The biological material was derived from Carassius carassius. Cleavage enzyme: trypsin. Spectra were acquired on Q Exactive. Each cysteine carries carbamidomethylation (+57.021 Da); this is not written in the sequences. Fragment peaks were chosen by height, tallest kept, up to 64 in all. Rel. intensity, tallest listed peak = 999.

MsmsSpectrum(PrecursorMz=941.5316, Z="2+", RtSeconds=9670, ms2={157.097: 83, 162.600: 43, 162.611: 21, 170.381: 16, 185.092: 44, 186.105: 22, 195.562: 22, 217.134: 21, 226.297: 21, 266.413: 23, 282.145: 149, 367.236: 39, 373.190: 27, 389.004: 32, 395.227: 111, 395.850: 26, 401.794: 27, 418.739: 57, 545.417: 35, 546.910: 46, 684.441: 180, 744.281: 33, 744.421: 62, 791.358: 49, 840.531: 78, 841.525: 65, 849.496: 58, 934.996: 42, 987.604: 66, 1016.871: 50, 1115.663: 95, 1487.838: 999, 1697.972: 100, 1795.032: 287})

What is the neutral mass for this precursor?
M = (m/z − 1.00728) × 2 = 1881.049 Da.

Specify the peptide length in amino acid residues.
It has 17 residues.

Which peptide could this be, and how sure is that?
1. SPPLPFQQFGVPLSVLR (prob. 99%)

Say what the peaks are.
{"y6": 684.441, "y8": 840.531, "y9": 987.604, "y10": 1115.663, "y13": 1487.838, "y13 2+": 744.421, "y15": 1697.972, "y15 2+": 849.496, "y16": 1795.032, "b2": 185.092, "b3": 282.145, "b4": 395.227, "a2": 157.097, "a4": 367.236, "internal PFQ": 373.190}

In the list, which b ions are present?
b2, b3 and b4.